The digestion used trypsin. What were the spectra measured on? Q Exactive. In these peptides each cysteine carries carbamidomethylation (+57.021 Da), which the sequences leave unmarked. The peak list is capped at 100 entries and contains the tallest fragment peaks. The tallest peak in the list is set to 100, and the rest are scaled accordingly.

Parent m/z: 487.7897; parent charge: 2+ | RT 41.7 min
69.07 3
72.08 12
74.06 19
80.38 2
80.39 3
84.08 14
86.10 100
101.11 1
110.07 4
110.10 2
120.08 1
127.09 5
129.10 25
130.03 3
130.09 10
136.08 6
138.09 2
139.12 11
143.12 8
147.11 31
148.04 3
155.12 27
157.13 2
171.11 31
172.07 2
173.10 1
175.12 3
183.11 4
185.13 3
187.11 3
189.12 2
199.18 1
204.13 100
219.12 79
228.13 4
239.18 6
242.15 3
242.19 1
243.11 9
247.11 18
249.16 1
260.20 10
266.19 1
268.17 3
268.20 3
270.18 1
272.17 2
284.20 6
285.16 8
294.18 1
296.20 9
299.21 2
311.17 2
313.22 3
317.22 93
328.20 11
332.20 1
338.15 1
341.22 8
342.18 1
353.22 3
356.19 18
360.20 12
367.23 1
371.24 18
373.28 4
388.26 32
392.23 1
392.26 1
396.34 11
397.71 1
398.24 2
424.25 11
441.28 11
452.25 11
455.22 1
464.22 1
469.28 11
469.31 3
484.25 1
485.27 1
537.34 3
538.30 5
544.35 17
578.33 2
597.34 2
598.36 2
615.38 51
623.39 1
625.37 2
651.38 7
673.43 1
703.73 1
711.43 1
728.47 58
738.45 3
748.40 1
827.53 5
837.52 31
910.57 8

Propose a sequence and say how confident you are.
M(+15.99)VIAGNLLK
Confidence: high

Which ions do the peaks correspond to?
mz,ion
72.08,V immonium
84.08,K-NH3 immonium
86.10,L/I immonium
101.11,K immonium
129.10,y1-H2O
130.09,y1-NH3
147.11,y1
183.11,b2-CH4SO
219.12,a2
242.15,internal-IAG
242.19,y2-H2O
243.11,internal-AGN
247.11,b2
260.20,y2
284.20,internal-VIA
285.16,internal-GNL
296.20,b3-CH4SO
332.20,a3
341.22,internal-NLL
342.18,b3-H2O
356.19,internal-IAGN
360.20,b3
367.23,b4-CH4SO
373.28,y3
398.24,internal-GNLL
424.25,b5-CH4SO
469.31,y4-H2O
538.30,b6-CH4SO
544.35,y5
598.36,y6-NH3
615.38,y6
651.38,b7-CH4SO
728.47,y7
827.53,y8

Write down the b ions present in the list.
b2 and b3.

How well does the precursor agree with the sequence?
The m/z calculates to 487.7888, so the error is +1.9 ppm.